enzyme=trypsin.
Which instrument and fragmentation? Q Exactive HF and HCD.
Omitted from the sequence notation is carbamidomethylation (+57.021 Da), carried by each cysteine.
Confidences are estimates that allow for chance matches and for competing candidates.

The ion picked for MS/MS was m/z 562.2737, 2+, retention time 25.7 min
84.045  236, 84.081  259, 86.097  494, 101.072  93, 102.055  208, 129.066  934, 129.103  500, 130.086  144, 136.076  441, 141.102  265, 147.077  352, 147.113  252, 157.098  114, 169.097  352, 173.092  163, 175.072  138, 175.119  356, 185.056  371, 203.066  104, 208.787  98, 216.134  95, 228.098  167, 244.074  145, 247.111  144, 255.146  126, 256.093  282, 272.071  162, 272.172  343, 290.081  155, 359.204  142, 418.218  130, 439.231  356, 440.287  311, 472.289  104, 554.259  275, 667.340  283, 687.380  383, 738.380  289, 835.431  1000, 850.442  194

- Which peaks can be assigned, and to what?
  y1 (175.119), y2 (272.172), y3 (359.204), y4 (472.289), y6 (687.380), y7 (850.442), b2 (203.066), y2-NH3 (255.146), b2-H2O (185.056), b3-H2O (256.093), a2 (175.072), imm(Q-NH3) (84.045), imm(L/I) (86.097), imm(Q) (101.072), imm(Y) (136.076)

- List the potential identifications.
  1. DSAYSQLSPR (99%)